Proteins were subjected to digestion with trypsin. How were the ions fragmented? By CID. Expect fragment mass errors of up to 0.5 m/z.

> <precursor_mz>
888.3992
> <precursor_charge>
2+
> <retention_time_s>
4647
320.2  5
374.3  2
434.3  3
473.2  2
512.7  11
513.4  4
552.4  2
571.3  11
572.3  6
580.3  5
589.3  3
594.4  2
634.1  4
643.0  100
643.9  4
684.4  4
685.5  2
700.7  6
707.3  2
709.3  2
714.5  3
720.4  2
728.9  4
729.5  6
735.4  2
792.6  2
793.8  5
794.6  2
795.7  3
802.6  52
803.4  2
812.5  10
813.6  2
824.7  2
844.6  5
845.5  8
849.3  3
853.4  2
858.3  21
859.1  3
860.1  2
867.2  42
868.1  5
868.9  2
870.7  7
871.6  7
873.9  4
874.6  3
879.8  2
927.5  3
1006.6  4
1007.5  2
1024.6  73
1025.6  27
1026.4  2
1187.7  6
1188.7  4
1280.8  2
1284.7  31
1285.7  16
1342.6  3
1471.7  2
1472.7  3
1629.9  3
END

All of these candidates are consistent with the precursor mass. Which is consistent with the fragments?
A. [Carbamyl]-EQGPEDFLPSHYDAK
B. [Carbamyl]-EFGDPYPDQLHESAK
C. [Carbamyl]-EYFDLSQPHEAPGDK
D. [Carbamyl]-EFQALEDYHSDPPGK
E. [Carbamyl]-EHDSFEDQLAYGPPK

Candidate B.

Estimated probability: 85%
What each peak is: {"434.3": "y4", "571.3": "y5", "684.4": "y6", "812.5": "y7", "927.5": "y8", "1024.6": "y9", "512.7": "y9²⁺", "1187.7": "y10", "594.4": "y10²⁺", "1284.7": "y11", "643.0": "y11²⁺", "728.9": "y13²⁺", "802.6": "y14²⁺", "320.2": "b2", "589.3": "b5", "849.3": "b7", "1342.6": "b11", "1471.7": "b12", "1629.9": "b14", "1006.6": "y9-H2O", "685.5": "y6 M+1", "813.6": "y7 M+1", "1025.6": "y9 M+1", "1188.7": "y10 M+1", "1285.7": "y11 M+1"}